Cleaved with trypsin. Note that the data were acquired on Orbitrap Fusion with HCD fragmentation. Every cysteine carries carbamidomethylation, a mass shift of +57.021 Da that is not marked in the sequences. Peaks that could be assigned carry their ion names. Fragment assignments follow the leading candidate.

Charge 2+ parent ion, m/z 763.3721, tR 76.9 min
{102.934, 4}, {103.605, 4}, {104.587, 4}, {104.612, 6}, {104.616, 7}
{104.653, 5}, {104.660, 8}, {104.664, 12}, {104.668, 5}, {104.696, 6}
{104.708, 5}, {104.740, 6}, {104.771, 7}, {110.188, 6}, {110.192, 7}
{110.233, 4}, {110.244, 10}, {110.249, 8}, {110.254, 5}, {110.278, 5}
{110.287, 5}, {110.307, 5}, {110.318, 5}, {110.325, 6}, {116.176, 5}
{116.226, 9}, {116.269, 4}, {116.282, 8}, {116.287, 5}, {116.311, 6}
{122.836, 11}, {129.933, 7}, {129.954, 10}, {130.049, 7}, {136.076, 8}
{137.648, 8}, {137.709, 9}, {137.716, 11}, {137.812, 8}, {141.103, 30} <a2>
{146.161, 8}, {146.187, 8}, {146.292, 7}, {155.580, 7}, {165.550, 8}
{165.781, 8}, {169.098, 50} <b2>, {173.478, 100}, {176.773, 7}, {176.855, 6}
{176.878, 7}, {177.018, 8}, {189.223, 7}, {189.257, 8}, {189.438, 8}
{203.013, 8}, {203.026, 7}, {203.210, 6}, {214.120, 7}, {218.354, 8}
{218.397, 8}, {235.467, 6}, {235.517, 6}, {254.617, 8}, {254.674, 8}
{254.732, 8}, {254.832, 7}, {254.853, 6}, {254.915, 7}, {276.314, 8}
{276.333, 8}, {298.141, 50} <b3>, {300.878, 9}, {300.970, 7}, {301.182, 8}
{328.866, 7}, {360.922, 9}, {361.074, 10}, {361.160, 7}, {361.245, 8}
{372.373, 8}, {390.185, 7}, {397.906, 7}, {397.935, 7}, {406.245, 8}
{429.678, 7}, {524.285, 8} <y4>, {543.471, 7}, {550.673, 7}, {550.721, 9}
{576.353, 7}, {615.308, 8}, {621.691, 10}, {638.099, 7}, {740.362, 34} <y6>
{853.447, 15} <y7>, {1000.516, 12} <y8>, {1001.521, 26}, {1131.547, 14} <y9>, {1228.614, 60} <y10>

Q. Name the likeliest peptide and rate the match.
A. PAEPMFITDTTFR 99%

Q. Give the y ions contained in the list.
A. y4, y6, y7, y8, y9 and y10.